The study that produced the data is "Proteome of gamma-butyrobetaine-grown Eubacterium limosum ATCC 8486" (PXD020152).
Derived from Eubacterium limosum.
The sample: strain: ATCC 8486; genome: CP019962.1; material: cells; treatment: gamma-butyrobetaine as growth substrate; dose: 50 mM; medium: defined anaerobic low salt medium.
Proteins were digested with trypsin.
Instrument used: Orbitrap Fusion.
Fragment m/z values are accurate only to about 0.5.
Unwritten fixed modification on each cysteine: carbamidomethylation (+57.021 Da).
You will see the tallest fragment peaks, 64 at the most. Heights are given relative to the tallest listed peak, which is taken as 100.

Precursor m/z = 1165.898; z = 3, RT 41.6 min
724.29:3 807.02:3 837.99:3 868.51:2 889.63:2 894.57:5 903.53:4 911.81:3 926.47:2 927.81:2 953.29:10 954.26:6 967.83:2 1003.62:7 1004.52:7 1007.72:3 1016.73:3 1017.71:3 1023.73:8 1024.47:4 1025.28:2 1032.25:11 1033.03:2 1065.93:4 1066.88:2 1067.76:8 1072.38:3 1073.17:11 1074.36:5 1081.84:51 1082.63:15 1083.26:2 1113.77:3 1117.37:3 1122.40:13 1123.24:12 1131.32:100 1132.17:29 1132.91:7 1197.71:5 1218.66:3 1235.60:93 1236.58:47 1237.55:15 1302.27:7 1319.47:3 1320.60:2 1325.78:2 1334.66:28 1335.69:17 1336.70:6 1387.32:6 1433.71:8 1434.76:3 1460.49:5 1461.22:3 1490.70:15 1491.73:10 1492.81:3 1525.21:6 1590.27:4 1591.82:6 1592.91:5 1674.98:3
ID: TRYEEGAVENLLDALMVTGVVPDEGLFEEDGK (near certain)
Formula: C152H239N37O55S
Calculated monoisotopic mass: 3494.6763 Da
Intensity explained: 64%
Bond coverage: 8 of 31
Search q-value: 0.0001
Protein match: Glutamate--tRNA ligase (gltX, A0ABT5UKU7)
Position in protein: 46-77
Taxon: Eubacterium limosum
Residues the ladder does not order: T1-L15, P22-L26, F27-K32
Ions assigned: 1131.32: b21++ | 1235.60: y11 | 1081.84: b20++ | 1236.58: y11 M+1 | 1334.66: y12 | 1335.69: y12 M+1 | 1490.70: y14 | 1122.40: b21-H2O++ | 1032.25: b19++ | 1491.73: y14 M+1 | 953.29: b17++ | 1433.71: y13 | 1591.82: y15 | 1592.91: y15 M+1 | 903.53: b16++ | 1434.76: y13 M+1 | 724.29: y6 | 1674.98: b15